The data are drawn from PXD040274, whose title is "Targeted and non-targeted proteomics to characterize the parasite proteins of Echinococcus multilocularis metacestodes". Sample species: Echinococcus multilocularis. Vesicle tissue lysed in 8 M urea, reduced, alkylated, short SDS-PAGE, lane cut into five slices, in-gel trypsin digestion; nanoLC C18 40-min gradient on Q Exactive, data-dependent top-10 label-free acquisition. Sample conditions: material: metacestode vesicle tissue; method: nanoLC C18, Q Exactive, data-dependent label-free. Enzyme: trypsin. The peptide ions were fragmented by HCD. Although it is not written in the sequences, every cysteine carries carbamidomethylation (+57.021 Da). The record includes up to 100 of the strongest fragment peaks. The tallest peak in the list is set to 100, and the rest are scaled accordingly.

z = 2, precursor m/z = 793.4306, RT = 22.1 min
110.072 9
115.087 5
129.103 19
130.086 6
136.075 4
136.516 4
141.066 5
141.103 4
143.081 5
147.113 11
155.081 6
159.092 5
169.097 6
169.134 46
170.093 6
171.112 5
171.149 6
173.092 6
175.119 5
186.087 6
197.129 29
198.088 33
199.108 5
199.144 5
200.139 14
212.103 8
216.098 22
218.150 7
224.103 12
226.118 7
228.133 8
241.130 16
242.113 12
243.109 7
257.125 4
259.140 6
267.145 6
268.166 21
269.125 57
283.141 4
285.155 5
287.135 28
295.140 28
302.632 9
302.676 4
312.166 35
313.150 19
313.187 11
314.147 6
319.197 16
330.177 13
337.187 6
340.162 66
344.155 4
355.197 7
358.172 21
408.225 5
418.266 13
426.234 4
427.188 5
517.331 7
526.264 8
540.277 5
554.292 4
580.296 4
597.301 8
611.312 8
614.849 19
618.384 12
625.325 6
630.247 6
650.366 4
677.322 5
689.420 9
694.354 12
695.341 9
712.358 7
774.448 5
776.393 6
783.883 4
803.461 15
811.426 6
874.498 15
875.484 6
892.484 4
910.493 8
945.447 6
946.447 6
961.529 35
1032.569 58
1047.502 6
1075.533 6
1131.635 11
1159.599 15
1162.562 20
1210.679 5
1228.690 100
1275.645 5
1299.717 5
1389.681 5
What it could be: {"GGTAAPVASANATVVTAK": "99%"}
Modified residues: none | Error: -0.3 ppm | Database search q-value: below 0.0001 | From protein: Mitochondrial glutamate carrier 2 (EmuJ_000096300, A0A087VYD7) | Location: 132-149 | Protein's organism: Echinococcus multilocularis | Order not shown by the fragments: G1-T3
Fragment ions: 115.087 = AA-CO internal, 129.103 = y1-H2O, 130.086 = y1-NH3, 141.103 = AP-CO internal, 143.081 = AA internal, 147.113 = y1, 155.081 = TA-H2O internal, 169.097 = AP internal, 169.134 = PV-CO internal, 171.112 = VA internal, 171.149 = VV-CO internal, 173.092 = TA internal, 186.087 = AN internal, 197.129 = PV internal, 198.088 = b3-H2O, 199.144 = VV internal, 200.139 = y2-H2O, 216.098 = b3, 218.150 = y2, 257.125 = ANA internal, 259.140 = a4, 268.166 = APV internal, 269.125 = b4-H2O, 287.135 = b4, 319.197 = y3, 330.177 = a5, 340.162 = b5-H2O, 344.155 = ASAN internal, 355.197 = PVAS internal, 358.172 = b5, 418.266 = y4, 426.234 = PVASA internal, 517.331 = y5, 540.277 = PVASAN internal, 554.292 = b7, 614.849 = y13^2, 618.384 = y6, 625.325 = b8, 650.366 = y14^2, 689.420 = y7, 694.354 = b9-H2O, 712.358 = b9, 803.461 = y8, 874.498 = y9, 961.529 = y10, 1032.569 = y11, 1131.635 = y12, 1210.679 = y13-H2O, 1228.690 = y13, 1299.717 = y14